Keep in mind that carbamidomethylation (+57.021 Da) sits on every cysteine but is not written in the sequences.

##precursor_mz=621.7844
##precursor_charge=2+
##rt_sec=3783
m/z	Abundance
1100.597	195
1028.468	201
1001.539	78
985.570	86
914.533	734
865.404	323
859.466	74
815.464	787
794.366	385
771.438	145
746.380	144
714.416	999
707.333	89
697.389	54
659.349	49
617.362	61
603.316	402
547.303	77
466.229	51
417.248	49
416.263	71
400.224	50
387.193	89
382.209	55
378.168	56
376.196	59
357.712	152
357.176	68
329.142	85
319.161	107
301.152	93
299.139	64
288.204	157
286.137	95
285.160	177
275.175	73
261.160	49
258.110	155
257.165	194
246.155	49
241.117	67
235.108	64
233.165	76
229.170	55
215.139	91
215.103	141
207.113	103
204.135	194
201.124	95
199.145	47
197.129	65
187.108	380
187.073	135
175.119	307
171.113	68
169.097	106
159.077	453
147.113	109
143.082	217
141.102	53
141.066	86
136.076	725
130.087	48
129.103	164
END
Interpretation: DVYASCMGIAR
Est. probability: 99%
Alternatives: n/a
Modifications: only the fixed ones | Theoretical neutral mass: 1241.5533 Da | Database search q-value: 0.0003 | Observed mass: 1241.554 Da
Peak identities: 175.12 (y1 +R), 246.16 (y2 +A), 416.26 (y4 +GI), 547.30 (y5 +M), 707.33 (y6 +C), 794.37 (y7 +S), 865.40 (y8 +A), 1028.47 (y9 +Y), 215.10 (b2 +DV), 378.17 (b3 +Y), 187.11 (a2), 136.08 (immonium Y)

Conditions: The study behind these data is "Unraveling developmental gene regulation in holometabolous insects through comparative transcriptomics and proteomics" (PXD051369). Taxonomy: Bombyx mori. Recorded for this sample: material: whole animal; time: pupa, day 3 post-pupation; stage: pupa. Proteolytic enzyme: trypsin. The peptide ions were fragmented by HCD; the mass spectrometer was Orbitrap Exploris 480.